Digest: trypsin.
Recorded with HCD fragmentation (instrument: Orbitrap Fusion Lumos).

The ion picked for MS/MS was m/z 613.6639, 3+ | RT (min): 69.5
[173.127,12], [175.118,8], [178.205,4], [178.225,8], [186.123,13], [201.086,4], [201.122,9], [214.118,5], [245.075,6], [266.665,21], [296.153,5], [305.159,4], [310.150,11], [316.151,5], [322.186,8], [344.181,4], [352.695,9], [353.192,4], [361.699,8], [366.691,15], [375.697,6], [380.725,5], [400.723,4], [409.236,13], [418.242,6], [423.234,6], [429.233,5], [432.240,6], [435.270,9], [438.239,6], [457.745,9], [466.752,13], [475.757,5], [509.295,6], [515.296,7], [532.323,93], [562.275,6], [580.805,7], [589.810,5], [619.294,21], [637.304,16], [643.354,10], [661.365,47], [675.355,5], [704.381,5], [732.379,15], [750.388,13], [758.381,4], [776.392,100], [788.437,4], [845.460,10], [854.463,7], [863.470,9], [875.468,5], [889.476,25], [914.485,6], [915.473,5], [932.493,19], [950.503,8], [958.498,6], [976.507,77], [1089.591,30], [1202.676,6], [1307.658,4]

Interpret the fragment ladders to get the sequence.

The 3+ precursor ion, m/z 613.6639, has neutral mass 1837.970 Da.

y ions, from the C-terminus, starting at water plus a proton (19.018):
y1 175.118: +156.100 = R
y2 322.186: +147.068 = F
y3 435.270: +113.084 = L/I
y4 532.323: +97.053 = P
y5 661.365: +129.042 = E
y6 776.392: +115.027 = D
y7 889.476: +113.084 = L/I
y8 976.507: +87.031 = S
y9 1089.591: +113.084 = L/I
y10 1202.676: +113.085 = L/I
Remaining mass between the last y ion and MH+: 636.30 = residues not identified by this step

b series, read from the N-terminus, starting from a proton (1.007):
b ion 637.304: +636.297 = residues not identified by this step
b ion 750.388: +113.084 = L/I
b ion 863.470: +113.082 = L/I
b ion 950.503: +87.033 = S
b ion 1307.658: +357.155 = residues not identified by this step

Putting the steps together: [gap 636.297]LLSLDEPLFR. This is not a full sequence. Leu and Ile weigh the same, so both are written L.

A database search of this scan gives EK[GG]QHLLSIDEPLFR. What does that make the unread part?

636.297 = EK[GG]QH (calculated 636.298)
Peptide mass: 1837.969 Da (calculated).

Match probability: 99%
Assignments:
int. LS-CO 173.127
y1 175.118
int. LS 201.122
int. DE 245.075
y4 2+ 266.665
y2-NH3 305.159
b4-H2O 2+ 310.150
int. SID 316.151
y2 322.186
b5-H2O 2+ 366.691
b5 2+ 375.697
y3-NH3 418.242
b6-H2O 2+ 423.234
int. LSID 429.233
b6 2+ 432.240
y3 435.270
b7-H2O 2+ 466.752
b7 2+ 475.757
y4-NH3 515.296
y4 532.323
b9-H2O 2+ 580.805
b9 2+ 589.810
b4-H2O 619.294
b4 637.304
y5-H2O 643.354
y5 661.365
b5-H2O 732.379
b5 750.388
y6-H2O 758.381
y6 776.392
b6-H2O 845.460
b6 863.470
y7 889.476
b7-H2O 932.493
b7 950.503
y8-H2O 958.498
y8 976.507
y9 1089.591
y10 1202.676
b10 1307.658